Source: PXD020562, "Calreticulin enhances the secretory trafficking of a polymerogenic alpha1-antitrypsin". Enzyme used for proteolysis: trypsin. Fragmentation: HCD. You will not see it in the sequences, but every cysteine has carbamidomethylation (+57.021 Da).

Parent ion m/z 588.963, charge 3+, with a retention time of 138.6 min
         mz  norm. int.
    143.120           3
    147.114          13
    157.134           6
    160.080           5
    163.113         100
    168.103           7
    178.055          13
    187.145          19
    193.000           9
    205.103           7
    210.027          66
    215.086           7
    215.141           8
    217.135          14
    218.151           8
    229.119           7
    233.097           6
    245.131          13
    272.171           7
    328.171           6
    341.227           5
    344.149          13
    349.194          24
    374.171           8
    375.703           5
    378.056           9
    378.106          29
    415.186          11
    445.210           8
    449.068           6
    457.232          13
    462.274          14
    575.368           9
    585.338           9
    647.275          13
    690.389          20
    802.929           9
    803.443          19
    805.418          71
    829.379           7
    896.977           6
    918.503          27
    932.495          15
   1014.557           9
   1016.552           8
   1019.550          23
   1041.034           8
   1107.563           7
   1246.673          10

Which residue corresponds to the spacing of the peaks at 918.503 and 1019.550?
A gap of 101.047 fits threonine (T), residue mass 101.048.

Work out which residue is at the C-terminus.
Residue: lysine (K).

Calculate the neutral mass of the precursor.
1763.867 Da, i.e. (m/z − 1.00728) × 3.

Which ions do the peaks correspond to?
y1 = 147.11 | y2 = 218.15 | y3 = 349.19 | y4 = 462.27 | y5 = 575.37 | y6 = 690.39 | y7 = 805.42 | y8 = 918.50 | y9 = 1019.55 | b2 = 233.10 | b6 = 647.28 | b2-H2O = 215.09 | b3-H2O = 328.17 | b8-H2O = 829.38 | a2 = 205.10 | LDD internal = 344.15 | LADD internal = 415.19 | LDDL internal = 457.23

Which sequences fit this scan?
#1 MTLADDVTLDDLIMAK [firm, 99%]

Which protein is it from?
26S proteasome regulatory subunit 4 (PSMC1, P62191), residues 372 to 387.

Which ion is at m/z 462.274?
mz=462.274; ion=y4; description=the last 4 residues (IMAK), charge 1+

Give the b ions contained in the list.
b2 and b6.

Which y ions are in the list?
y1, y2, y3, y4, y5, y6, y7, y8 and y9.